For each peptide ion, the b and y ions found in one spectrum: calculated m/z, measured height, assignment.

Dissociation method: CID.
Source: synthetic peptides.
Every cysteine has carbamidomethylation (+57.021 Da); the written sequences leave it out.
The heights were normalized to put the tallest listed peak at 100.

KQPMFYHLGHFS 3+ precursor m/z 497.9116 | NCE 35
224.1030	1	y_4++
243.1307	1	b_4++
253.1183	12	y_2
257.1608	5	b_2
280.6450	1	y_5++
316.6649	1	b_5++
349.1745	8	y_6++
354.2136	1	b_3
390.1772	2	y_3
398.1965	1	b_6++
430.7061	4	y_7++
447.1987	11	y_4
466.7260	19	b_7++
485.2541	3	b_4
504.2403	2	y_8++
523.2680	6	b_8++
551.7787	6	b_9++
560.2827	16	y_5
569.7606	3	y_9++
618.2869	89	y_10++
620.3082	100	b_10++
632.3225	5	b_5
682.3162	15	y_11++
693.8424	19	b_11++
697.3416	9	y_6
795.3858	6	b_6
860.4050	4	y_7
932.4447	1	b_7
1007.4734	4	y_8
1045.5288	1	b_8
1102.5503	1	b_9
1138.5139	1	y_9

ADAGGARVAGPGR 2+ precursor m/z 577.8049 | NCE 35
175.1190	1	y_1
187.0713	1	b_2
232.1404	1	y_2
258.1085	1	b_3
278.6637	1	y_6++
300.1484	1	b_7++
315.1299	1	b_4
329.1932	1	y_3
356.7143	1	y_7++
372.1514	1	b_5
385.2012	1	b_9++
386.2146	2	y_4
392.2328	1	y_8++
420.7436	1	y_9++
443.1885	1	b_6
449.2543	1	y_10++
457.2518	2	y_5
484.7729	100	y_11++
490.7491	1	b_12++
542.2863	1	y_12++
556.3202	6	y_6
599.2896	1	b_7
698.3580	1	b_8
712.4213	1	y_7
769.3951	1	b_9
783.4584	1	y_8
826.4166	1	b_10
840.4799	1	y_9
897.5013	1	y_10
923.4694	1	b_11
968.5385	1	y_11
980.4908	1	b_12

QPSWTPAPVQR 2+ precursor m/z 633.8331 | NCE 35
175.1190	1	y_1
226.1186	1	b_2
285.6715	1	y_5++
303.1775	2	y_2
313.1506	1	b_3
334.1979	1	y_6++
384.7218	2	y_7++
402.2459	1	y_3
477.7614	1	y_8++
499.2299	28	b_4
499.2987	28	y_4
521.2775	2	y_9++
569.8038	4	y_10++
570.3358	4	y_5
600.2776	3	b_5
667.3886	100	y_6
697.3304	1	b_6
768.3675	31	b_7
768.4363	31	y_7
954.5156	1	y_8
964.4887	1	b_9
1041.5476	2	y_9
1092.5472	1	b_10
1138.6003	1	y_10